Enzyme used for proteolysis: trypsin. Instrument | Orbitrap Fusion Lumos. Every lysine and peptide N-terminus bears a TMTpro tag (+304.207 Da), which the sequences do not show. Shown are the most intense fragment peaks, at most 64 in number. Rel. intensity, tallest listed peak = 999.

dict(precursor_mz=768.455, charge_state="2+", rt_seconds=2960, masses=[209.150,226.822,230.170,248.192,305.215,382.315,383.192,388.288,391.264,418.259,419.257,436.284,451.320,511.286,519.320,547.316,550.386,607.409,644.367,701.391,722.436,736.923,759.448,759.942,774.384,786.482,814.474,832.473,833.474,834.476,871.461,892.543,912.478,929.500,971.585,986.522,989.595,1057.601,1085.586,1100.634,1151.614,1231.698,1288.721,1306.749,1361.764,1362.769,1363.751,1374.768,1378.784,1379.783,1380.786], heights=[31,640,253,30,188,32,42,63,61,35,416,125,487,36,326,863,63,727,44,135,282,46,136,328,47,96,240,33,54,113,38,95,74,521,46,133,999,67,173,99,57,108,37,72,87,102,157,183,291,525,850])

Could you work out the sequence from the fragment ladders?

At charge 2+, a precursor m/z of 768.455 gives a neutral mass of 1534.895 Da.

y series (read from the C-terminus; start 19.018, water plus a proton):
y1 451.320: +432.302 = K(+304.21)
y2 550.386: +99.066 = V
y3 607.409: +57.023 = G
y4 722.436: +115.027 = a gap consistent with D
y6 892.543: +170.107 = a gap that may be A + V, or G + L/I (this step gives no order)
y7 989.595: +97.052 = P
Final y -> MH+: 546.31 = a gap that may be N + Q, after taking off the terminal +304.21 (this step gives no order)

Reading the b ions from the N-terminus, with a proton (1.007) as the start:
b1 419.257: +418.250 = N with the terminal +304.21
b2 547.316: +128.059 = Q
b3 644.367: +97.051 = P
b4 701.391: +57.024 = G
b5 814.474: +113.083 = L/I
b6 929.500: +115.026 = a gap consistent with D
b7 986.522: +57.022 = G
b8 1085.586: +99.064 = V
Mass difference, last b ion to MH+ minus H2O: 432.31 = K(+304.21)

What the steps support is NQPGL<115.026>GVK; they leave the rest open. Mass does not tell L from I, so L stands for either.

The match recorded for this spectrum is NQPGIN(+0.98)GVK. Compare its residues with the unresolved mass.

115.026: N(+0.98), 115.027 by calculation
Whole peptide: calculated 1534.896 Da, measured 1534.895.

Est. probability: 99%
Assignments: y1 451.32; y2 550.39; y3 607.41; y4 722.44; y6 892.54; y7 989.60; b1 419.26; b2 547.32; b3 644.37; b4 701.39; b5 814.47; b6 929.50; b7 986.52; b8 1085.59; y8-NH3 1100.63; b6-NH3 912.48; a1 391.26; a2 519.32; a5 786.48; a8 1057.60; parent-H2O++ 759.45; parent-NH3++ 759.94; internal PGIN(+0.98) 383.19; tag ion 305.22